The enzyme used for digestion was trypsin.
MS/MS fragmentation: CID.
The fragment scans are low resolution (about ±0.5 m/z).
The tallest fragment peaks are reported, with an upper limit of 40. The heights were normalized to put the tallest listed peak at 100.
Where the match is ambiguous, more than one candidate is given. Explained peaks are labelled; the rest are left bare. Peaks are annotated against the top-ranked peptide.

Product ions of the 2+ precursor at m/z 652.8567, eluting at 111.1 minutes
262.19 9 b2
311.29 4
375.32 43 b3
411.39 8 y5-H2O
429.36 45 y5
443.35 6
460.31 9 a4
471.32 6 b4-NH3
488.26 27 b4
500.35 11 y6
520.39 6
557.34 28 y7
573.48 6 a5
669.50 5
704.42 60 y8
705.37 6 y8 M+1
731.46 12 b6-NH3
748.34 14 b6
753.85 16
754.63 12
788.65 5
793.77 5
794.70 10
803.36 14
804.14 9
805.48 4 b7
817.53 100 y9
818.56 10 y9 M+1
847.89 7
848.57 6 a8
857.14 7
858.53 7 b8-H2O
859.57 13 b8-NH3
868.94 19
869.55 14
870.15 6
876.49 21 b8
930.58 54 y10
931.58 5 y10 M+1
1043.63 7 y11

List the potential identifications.
  M(ox)NLILFGAPGAGK (confidence 0.99)

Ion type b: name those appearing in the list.
b2, b3, b4, b6, b7 and b8.

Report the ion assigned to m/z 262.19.
m/z 262.19 is assigned as b2, that is, the first 2 residues (MN), charge 1+.

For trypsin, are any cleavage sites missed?
None.

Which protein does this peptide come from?
Adenylate kinase (adk, P61115, Bdellovibrio bacteriovorus), residues 1 to 13.